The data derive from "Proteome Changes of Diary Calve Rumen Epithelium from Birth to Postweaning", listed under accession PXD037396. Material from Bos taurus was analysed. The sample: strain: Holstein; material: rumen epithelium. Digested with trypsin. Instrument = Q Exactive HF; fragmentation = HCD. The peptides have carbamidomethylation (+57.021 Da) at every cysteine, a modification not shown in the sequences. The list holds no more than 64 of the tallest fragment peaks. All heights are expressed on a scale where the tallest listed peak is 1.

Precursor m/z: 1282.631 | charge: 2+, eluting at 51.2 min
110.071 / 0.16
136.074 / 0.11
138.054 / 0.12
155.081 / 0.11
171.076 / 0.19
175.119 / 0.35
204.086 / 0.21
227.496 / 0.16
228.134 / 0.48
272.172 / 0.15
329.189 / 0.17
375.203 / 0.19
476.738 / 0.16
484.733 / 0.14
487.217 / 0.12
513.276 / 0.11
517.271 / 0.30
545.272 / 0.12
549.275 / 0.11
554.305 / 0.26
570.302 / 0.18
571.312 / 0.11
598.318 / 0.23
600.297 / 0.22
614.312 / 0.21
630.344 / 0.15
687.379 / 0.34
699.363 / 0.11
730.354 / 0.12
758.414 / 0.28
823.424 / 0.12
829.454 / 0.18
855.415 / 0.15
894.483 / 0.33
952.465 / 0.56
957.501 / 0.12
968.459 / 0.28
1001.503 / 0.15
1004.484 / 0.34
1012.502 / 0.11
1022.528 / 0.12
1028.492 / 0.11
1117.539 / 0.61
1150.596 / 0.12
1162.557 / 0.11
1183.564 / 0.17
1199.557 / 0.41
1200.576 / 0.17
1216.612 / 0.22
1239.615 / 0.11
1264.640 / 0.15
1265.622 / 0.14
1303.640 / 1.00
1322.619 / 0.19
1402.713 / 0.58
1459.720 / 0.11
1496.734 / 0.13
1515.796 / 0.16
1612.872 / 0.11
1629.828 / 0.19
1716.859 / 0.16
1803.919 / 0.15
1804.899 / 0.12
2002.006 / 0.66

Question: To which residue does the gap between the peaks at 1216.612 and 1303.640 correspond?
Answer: The residue mass of serine (S) is 87.032, which matches the gap of 87.028.

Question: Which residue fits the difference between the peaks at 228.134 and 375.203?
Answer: Observed 147.069, residue mass 147.068, matched to phenylalanine (F).

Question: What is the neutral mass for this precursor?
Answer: A neutral mass of 2563.247 Da follows from (m/z − 1.00728) × 2.

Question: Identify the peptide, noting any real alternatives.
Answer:
- LNFSTPTSSNIVSVCQAAGLGAVDR: fairly confident, 90%

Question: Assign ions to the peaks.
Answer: y1 = 175.119, b2 = 228.134, b3 = 375.203, int(PTSSN) = 487.217, y5 = 517.271, b5-H2O = 545.272, y12-NH3 2+ = 600.297, y7 = 687.379, y8 = 758.414, y9 = 829.454, y10 = 957.501, y20 2+ = 1001.503, y11 = 1117.539, b11 = 1162.557, y12 = 1216.612, y13 = 1303.640, y14 = 1402.713, y15 = 1515.796, y16 = 1629.828, y17 = 1716.859, y18 = 1803.919, y20 = 2002.006

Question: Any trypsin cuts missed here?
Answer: No site was missed.